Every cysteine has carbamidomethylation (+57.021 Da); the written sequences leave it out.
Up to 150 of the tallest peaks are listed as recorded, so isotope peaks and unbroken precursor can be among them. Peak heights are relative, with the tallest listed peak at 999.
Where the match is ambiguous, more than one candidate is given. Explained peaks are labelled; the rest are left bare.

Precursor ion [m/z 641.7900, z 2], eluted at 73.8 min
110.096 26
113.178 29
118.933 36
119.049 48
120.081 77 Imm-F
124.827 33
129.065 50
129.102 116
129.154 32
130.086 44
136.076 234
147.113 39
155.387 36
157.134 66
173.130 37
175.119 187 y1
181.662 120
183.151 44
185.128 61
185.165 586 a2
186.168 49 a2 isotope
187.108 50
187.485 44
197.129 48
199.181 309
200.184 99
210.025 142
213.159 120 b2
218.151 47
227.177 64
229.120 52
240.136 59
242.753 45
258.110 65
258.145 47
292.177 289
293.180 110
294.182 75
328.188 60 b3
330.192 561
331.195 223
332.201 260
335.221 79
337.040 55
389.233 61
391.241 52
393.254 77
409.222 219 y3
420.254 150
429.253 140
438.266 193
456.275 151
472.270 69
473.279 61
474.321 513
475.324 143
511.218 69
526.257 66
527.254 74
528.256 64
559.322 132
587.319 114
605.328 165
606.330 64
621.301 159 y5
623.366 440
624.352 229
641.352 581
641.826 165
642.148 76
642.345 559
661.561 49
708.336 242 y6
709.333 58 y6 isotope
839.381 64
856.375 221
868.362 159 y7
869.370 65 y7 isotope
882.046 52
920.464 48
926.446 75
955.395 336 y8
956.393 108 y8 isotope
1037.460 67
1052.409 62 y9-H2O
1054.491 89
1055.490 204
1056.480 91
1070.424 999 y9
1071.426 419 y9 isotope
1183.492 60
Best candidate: VIDSCSPDSFR
How sure: confident
Competing matches: -
Modified residues: only the fixed ones; Chemical formula: C53H83N15O20S; Calculated mass: 1281.5660 Da; Precursor mass error: -0.4 ppm; Explained intensity: 30%; Cleavages seen: 7 of 10; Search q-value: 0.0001; Organism: Mycobacterium tuberculosis; Order taken from the database: V1-I2, P7-D8, S9-F10

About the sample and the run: Species: Mycobacterium tuberculosis H37Rv. Digestion protease: trypsin. Acquisition was done on Orbitrap Eclipse.